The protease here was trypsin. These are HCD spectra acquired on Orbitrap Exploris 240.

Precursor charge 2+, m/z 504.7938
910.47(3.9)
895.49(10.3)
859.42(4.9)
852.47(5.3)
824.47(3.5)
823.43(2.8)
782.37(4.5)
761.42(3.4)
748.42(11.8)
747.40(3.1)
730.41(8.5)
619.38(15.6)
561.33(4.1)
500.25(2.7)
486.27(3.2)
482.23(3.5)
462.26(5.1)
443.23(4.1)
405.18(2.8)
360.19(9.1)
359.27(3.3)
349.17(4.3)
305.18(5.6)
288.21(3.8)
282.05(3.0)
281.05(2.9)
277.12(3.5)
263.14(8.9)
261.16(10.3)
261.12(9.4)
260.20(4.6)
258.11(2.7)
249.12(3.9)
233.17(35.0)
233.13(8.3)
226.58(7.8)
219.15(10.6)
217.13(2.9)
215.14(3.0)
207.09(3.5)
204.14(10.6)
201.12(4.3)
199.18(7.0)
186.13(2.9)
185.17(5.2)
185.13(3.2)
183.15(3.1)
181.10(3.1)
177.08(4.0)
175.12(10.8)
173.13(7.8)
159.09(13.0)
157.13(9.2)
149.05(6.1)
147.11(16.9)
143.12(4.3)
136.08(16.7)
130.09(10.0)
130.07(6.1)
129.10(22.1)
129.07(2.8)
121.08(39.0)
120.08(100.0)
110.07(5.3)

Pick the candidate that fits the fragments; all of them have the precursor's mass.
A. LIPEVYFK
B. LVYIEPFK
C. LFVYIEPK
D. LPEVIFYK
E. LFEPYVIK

Chosen: E (LFEPYVIK). Number of matched b and y ions: 2 for A, 2 for B, 4 for C, 2 for D and 7 for E.

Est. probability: 99%
Peaks accounted for: immonium F at 120.08 | y1-H2O at 129.10 | y1-NH3 at 130.09 | immonium Y at 136.08 | y1 at 147.11 | internal PY-CO at 233.13 | a2 at 233.17 | internal FE-CO at 249.12 | y2 at 260.20 | internal PY at 261.12 | b2 at 261.16 | internal YV at 263.14 | internal FE at 277.12 | y3 at 359.27 | internal PYV at 360.19 | y5 at 619.38 | y6-H2O at 730.41 | y6 at 748.42 | y7 at 895.49